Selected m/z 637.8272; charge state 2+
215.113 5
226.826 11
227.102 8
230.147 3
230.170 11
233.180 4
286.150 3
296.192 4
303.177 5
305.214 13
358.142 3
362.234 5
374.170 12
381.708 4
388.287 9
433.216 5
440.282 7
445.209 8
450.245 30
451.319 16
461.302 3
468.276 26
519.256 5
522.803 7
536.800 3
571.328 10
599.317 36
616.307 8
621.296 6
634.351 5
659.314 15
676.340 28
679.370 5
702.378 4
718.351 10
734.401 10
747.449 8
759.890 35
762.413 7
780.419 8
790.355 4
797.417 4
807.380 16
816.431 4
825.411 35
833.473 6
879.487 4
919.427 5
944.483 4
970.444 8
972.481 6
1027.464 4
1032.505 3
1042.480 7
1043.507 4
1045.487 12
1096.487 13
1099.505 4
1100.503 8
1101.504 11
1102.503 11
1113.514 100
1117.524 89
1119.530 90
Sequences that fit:
1) (tmtpro)-YMPEFAGR (firm)
PTMs: a TMTpro tag on the N-terminus; Chemical formula: C52[13C]7H88N12[15N]2O15S; Monoisotopic mass: 1273.6450 Da; Bonds covered: 4 of 7; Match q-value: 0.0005; Organism: Bdellovibrio bacteriovorus; Order not fixed by the main ion series: P3-E4, A6-R8
Peak annotations: y3 (303.177) | y4 (450.245) | y6 (676.340) | y7 (807.380) | b1 (468.276) | b2 (599.317) | b4 (825.411) | b5 (972.481) | y2-NH3 (215.113) | y3-NH3 (286.150) | y4-NH3 (433.216) | y6-NH3 (659.314) | y7-NH3 (790.355) | a1 (440.282) | a4 (797.417) | a5 (944.483) | internal-MPE (358.142) | internal-PEF (374.170) | internal-PEFA (445.209) | intact tag (305.214)

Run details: Sample from Bdellovibrio bacteriovorus HD100. Sample conditions: strain: HD100 and K-12 MG1655; material: cell pellet; genotype: wild type; medium: Ca/HEPES buffer. Digestion: trypsin. The mass spectrometer was Orbitrap Fusion Lumos.